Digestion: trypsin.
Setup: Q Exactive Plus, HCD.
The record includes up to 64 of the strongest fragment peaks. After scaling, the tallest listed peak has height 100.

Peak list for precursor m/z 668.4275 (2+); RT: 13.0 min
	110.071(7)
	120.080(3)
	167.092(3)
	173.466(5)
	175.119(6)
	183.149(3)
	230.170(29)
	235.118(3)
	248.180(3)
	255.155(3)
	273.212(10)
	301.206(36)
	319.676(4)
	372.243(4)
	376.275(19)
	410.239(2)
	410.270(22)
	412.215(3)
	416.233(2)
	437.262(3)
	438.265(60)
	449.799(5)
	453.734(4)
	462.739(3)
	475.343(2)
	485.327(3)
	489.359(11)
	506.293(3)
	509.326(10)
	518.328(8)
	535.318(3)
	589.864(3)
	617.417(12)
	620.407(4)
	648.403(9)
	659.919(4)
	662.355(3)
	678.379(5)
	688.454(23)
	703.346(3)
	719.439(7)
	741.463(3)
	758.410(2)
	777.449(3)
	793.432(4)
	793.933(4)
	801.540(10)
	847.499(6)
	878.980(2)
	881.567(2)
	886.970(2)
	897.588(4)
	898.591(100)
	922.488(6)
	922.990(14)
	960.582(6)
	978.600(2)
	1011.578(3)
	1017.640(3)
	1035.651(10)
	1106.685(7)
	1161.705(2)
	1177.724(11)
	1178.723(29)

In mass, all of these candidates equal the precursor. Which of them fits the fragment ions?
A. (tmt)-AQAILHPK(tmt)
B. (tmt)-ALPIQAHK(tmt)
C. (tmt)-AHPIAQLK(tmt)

C - (tmt)-AHPIAQLK(tmt). The matched b and y ions number 5 for A, 5 for B and 16 for C.

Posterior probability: 0.99
Annotated peaks: 110.071 [H immonium]; 230.170 [tag ion]; 235.118 [internal HP]; 273.212 [a1]; 301.206 [b1]; 376.275 [y1]; 410.239 [internal PIAQ]; 410.270 [a2]; 438.265 [b2]; 449.799 [y6^2]; 489.359 [y2]; 518.328 [y7^2]; 535.318 [b3]; 617.417 [y3]; 620.407 [a4]; 648.403 [b4]; 659.919 [precursor-17^2]; 688.454 [y4]; 719.439 [b5]; 801.540 [y5]; 847.499 [b6]; 881.567 [y6-17]; 898.591 [y6]; 960.582 [b7]; 1035.651 [y7]